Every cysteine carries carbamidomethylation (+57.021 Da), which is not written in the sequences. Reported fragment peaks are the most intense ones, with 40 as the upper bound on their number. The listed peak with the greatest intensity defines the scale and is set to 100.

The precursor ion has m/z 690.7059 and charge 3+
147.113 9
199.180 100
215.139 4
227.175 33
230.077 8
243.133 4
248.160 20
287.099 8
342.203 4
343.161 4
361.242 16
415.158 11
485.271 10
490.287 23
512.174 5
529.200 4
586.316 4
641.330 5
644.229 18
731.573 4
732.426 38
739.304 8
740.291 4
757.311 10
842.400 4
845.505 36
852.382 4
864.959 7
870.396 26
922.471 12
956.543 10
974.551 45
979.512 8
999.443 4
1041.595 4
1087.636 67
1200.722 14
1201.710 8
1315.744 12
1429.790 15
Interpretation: ILDGGGQNDILEIK(gg)ELTK (0.99)
Modifications: a diglycine remnant of ubiquitin on K14; Formula: C89H152N24O32; Theoretical neutral mass: 2069.1004 Da; Explained intensity: 88%; Cleavages seen: 13 of 17; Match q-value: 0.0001; Organism: Mus musculus; Observed mass: 2069.096 Da; Residues the ladder does not order: G4-Q7
Matched peaks: y1 at 147.113, a2 at 199.180, internal LT at 215.139, b2 at 227.175, internal ND at 230.077, internal LE at 243.133, y2 at 248.160, internal DGGG at 287.099, b3 at 342.203, internal NDI at 343.161, y3 at 361.242, internal GQND at 415.158, internal EIK(gg) at 485.271, y4 at 490.287, internal K(gg)ELT at 586.316, b7 at 641.330, y5 at 732.426, a9 at 842.400, y6 at 845.505, b9-H2O at 852.382, y15^2+ at 864.959, b9 at 870.396, y16^2+ at 922.471, y7-H2O at 956.543, y7 at 974.551, y8 at 1087.636, y9 at 1200.722, y10 at 1315.744, y11 at 1429.790

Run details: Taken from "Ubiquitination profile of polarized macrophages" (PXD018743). Material from Mus musculus was analysed. Conditions of this sample: material: macrophages; treatment: lipopolysaccharide; extract: K-ε-GG ubiquitin remnant peptide enrichment. Digestion was done with trypsin. The instrument in this experiment was Q Exactive; ions were fragmented by HCD.